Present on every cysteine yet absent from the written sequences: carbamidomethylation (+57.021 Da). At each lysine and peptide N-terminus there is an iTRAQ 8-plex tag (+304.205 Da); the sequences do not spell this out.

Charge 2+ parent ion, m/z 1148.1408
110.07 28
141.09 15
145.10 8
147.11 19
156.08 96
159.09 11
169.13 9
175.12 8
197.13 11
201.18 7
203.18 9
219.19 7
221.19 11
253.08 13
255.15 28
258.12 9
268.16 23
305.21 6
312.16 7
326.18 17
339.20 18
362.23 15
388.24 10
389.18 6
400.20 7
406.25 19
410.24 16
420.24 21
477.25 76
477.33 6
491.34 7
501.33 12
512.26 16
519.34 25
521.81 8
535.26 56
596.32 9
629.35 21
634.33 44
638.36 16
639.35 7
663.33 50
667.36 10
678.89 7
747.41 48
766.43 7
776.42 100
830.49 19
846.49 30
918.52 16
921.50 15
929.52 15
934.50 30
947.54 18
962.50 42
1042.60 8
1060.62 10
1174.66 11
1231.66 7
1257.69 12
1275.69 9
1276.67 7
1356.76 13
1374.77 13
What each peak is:
156.08: y1 +H
255.15: y2 +V
326.18: y3 +A
512.26: y4 +W
921.50: y9
420.24: b1 +D
535.26: b2 +D
634.33: b3 +V
747.41: b4 +I
846.49: b5 +V
947.54: b6 +T
1060.62: b7 +L
1174.66: b8 +N
1275.69: b9 +T
1374.77: b10 +V
929.52: b6-H2O
1042.60: b7-H2O
1257.69: b9-H2O
1356.76: b10-H2O
169.13: int. VP-CO
197.13: int. VP
258.12: int. AW
268.16: int. PVA
339.20: int. PVAA
400.20: int. AAAW
410.24: int. PVAAA
596.32: int. PVAAAW
110.07: imm. H
159.09: imm. W
Possible identities:
1) DDVIVTLNTVPVAAAWAVH (confidence 99%)
PTMs: only the fixed ones
Formula: C98[13C]7H167N26[15N]O30
Mass error: +4.1 ppm
Share of listed intensity explained: 50%
Cleavages seen: 14 of 18
Measured neutral mass: 2294.267 Da
Cleavage: one end was not made by the enzyme
Residues whose order the peaks leave open: P11-A15

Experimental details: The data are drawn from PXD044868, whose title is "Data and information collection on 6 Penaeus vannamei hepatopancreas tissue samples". Taxon: Penaeus vannamei. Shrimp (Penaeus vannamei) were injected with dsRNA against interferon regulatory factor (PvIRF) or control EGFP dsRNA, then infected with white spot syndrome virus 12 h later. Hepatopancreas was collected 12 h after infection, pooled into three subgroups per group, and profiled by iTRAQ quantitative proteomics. The proteins underwent trypsin digestion. MS/MS acquired on Q Exactive HF.